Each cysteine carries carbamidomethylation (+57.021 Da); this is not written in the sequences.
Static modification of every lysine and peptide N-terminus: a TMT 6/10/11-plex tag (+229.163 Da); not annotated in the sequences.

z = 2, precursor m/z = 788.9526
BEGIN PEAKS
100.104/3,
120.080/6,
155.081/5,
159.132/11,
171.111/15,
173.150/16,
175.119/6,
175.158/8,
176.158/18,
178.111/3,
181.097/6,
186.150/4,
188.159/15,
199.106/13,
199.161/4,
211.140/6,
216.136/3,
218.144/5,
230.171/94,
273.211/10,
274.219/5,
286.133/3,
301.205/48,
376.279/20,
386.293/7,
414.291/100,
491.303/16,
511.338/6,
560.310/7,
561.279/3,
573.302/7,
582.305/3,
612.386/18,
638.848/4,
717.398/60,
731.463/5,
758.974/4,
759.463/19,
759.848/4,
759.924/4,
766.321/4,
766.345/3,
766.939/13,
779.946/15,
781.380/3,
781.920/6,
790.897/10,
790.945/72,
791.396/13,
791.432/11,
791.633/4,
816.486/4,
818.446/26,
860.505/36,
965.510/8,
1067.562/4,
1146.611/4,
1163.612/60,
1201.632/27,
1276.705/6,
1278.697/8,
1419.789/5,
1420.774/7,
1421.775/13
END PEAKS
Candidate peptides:
* ALPTFTPEDK (prob. 99%)
Calculated monoisotopic mass: 1575.8914 Da; Error: -0.5 ppm; Protein match: transketolase (HaLaN_17110, A0A699ZBN7); Residues: 391-400
Matched peaks: 120.080 immonium F, 171.111 internal-PT-CO, 181.097 internal-PT-H2O, 199.106 internal-PT, 230.171 whole tag, 273.211 a1, 301.205 b1, 376.279 y1, 386.293 a2, 414.291 b2, 491.303 y2, 511.338 b3, 573.302 y8-H2O(2+), 582.305 y8(2+), 612.386 b4, 638.848 y9(2+), 717.398 y4, 731.463 a5, 759.463 b5, 779.946 precursor-H2O(2+), 818.446 y5, 860.505 b6, 965.510 y6, 1163.612 y8, 1201.632 b9, 1276.705 y9

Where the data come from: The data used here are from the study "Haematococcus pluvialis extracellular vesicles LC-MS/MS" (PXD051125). The study profiles the proteins of extracellular vesicles isolated from the culture medium of the microalga Haematococcus pluvialis at three growth stages (green vegetative motile, green nonmotile, red nonmotile cyst), grown under high light and sodium acetate stress. Two biological replicates per stage were TMT-labelled, pooled, and fractionated by HPLC before LC-MS/MS. The sample: organism: Haematococcus pluvialis; material: extracellular vesicles from culture medium; treatment: high light (350 µmol/m2/s) and sodium acetate (45 mM) stress; extract: exosome protein extraction kit, tryptic peptides; method: TMT labelling, HPLC fractionation, LC-MS/MS. Proteins were digested with trypsin.